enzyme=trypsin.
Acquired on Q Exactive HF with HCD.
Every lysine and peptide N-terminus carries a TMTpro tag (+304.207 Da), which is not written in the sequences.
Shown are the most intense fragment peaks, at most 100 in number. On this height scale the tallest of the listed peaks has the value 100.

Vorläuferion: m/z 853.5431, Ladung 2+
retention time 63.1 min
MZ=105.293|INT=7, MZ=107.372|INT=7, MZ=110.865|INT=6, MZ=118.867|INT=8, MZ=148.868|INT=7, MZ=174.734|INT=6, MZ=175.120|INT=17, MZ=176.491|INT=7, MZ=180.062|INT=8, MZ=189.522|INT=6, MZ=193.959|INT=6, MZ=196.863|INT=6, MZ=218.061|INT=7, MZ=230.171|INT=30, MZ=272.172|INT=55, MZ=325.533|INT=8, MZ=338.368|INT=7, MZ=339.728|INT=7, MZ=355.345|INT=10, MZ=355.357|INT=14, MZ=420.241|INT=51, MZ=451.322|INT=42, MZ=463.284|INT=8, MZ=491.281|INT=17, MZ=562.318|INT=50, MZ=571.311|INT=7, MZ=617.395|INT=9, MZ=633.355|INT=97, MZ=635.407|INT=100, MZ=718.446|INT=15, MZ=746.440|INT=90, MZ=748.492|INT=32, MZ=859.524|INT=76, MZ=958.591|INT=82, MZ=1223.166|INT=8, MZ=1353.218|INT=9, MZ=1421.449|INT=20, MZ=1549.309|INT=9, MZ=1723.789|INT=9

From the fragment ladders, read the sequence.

Precursor record: m/z 853.5431 | charge 2+ | neutral mass 1705.072 Da.

y-ion ladder, read starting at the C-terminus, from H2O plus a proton (19.018):
y1 451.322: +432.304 = K(+304.21)
y3 635.407: +184.085 = a gap that could be P + S
y4 748.492: +113.085 = L/I
Subtract the last y ion from the whole peptide (MH+): 957.59 = a stretch that the mass alone does not identify

b series read N-terminus first; origin at a proton (1.007):
b1 420.241: +419.234 = D with the terminal +304.21
b2 491.281: +71.040 = A
b3 562.318: +71.037 = A
b4 633.355: +71.037 = A
b5 746.440: +113.085 = L/I
b6 859.524: +113.084 = L/I
b7 958.591: +99.067 = V

Putting the steps together: DAAALLVL(184.085 Da)K. This is not a full sequence. L = Leu or Ile.

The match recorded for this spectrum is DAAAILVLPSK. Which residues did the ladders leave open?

PS weighs 184.085, for the gap of 184.085.
Peptide mass: 1705.064 Da (calculated).

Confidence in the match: confident, 99%
Peaks accounted for:
m/z 420.241: b1
m/z 451.322: y1
m/z 463.284: a2
m/z 491.281: b2
m/z 562.318: b3
m/z 617.395: y3-H2O
m/z 633.355: b4
m/z 635.407: y3
m/z 718.446: a5
m/z 746.440: b5
m/z 748.492: y4
m/z 859.524: b6
m/z 958.591: b7